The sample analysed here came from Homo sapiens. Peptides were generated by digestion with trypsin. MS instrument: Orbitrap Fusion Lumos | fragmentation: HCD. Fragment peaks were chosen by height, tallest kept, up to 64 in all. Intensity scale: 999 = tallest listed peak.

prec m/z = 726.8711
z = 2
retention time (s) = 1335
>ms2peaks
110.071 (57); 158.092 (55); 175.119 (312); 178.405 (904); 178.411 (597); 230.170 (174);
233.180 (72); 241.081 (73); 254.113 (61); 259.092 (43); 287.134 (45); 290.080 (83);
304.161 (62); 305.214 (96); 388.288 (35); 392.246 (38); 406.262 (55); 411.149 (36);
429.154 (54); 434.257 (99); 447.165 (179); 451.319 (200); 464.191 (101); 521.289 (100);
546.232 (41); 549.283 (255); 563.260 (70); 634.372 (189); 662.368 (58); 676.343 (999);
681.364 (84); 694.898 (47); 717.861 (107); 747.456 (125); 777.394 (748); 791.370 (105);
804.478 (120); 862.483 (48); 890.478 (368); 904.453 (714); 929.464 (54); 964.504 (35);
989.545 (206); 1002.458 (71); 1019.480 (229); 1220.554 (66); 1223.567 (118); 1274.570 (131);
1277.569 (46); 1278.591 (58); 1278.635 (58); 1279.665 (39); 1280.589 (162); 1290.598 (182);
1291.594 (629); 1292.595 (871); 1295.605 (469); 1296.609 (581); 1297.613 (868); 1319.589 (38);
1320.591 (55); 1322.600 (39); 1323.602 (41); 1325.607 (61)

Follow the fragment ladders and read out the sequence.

With a charge of 2+, the precursor at m/z 726.8711 amounts to 1451.728 Da as a neutral molecule.

From a start of water plus a proton (19.018), the y ions read from the C-terminal end:
y1 175.119: +156.101 = R
y2 304.161: +129.042 = E
y3 464.191: +160.030 = C(+57.02)
y4 563.260: +99.069 = V
y5 676.343: +113.083 = L/I
y6 791.370: +115.027 = D
y7 904.453: +113.083 = L/I
y8 1019.480: +115.027 = D
Step from the final y ion to the whole peptide (MH+): 433.25 = E with the terminal +304.21

The b series is read from the N-terminus and starts from a proton (1.007):
b1 434.257: +433.250 = E with the terminal +304.21
b2 549.283: +115.026 = D
b3 662.368: +113.085 = L/I
b4 777.394: +115.026 = D
b5 890.478: +113.084 = L/I
b6 989.545: +99.067 = V
Subtracting water and the last b ion from MH+: 445.18 = residues not identified by this step

The peptide assignment is [TMTpro]-EDLDIVC[Carbamidomethyl]ER, for which the calculated mass is 1451.725 Da. Telling L from I takes more than these masses.

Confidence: 99%
Ions assigned:
* 158.092 = y1-NH3
* 175.119 = y1
* 287.134 = y2-NH3
* 290.080 = int(C[Carbamidomethyl]E)
* 304.161 = y2
* 305.214 = intact tag
* 406.262 = a1
* 434.257 = b1
* 447.165 = y3-NH3
* 464.191 = y3
* 521.289 = a2
* 546.232 = y4-NH3
* 549.283 = b2
* 563.260 = y4
* 634.372 = a3
* 662.368 = b3
* 676.343 = y5
* 717.861 = prec-H2O²⁺
* 777.394 = b4
* 791.370 = y6
* 862.483 = a5
* 890.478 = b5
* 904.453 = y7
* 989.545 = b6
* 1002.458 = y8-NH3
* 1019.480 = y8